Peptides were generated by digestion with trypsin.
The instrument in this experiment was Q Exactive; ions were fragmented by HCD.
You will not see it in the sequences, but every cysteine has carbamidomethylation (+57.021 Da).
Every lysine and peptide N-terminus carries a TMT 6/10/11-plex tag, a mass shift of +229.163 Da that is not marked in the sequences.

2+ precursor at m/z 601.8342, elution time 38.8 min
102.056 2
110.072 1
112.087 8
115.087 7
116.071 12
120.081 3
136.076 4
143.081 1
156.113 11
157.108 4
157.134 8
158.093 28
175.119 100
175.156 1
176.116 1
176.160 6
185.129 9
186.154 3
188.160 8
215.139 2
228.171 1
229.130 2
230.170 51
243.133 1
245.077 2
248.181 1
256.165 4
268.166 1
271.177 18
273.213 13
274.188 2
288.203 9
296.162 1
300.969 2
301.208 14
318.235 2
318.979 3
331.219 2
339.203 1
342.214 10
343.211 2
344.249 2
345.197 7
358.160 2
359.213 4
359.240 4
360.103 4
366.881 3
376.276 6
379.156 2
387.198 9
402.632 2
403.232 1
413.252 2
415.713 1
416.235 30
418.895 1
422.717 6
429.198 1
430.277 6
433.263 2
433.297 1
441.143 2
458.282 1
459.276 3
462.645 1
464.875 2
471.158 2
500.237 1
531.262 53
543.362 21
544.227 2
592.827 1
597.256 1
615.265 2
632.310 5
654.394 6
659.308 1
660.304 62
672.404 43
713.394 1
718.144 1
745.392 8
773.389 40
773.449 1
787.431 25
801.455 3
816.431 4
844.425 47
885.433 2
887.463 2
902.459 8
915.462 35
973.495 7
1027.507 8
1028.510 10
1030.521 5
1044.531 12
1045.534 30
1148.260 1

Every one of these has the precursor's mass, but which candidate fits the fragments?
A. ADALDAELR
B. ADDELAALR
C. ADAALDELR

(B)

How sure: 99%
Matched peaks:
102.056 → immonium E
112.087 → immonium R-NH3
115.087 → internal AA-CO
143.081 → internal AA
157.108 → y1-H2O
157.134 → internal LA-CO
158.093 → y1-NH3
175.119 → y1
185.129 → internal LA
215.139 → internal EL-CO
230.170 → intact tag
243.133 → internal EL
245.077 → internal DE
256.165 → internal LAA
271.177 → y2-NH3
273.213 → a1
288.203 → y2
301.208 → b1
342.214 → y3-NH3
358.160 → internal DEL
359.240 → y3
360.103 → internal DDE
413.252 → y4-NH3
416.235 → b2
429.198 → internal DELA
430.277 → y4
531.262 → b3
543.362 → y5
592.827 → parent-H2O^2
632.310 → a4
654.394 → y6-H2O
660.304 → b4
672.404 → y6
745.392 → a5
773.389 → b5
787.431 → y7
816.431 → a6
844.425 → b6
885.433 → y8-NH3
887.463 → a7
902.459 → y8
915.462 → b7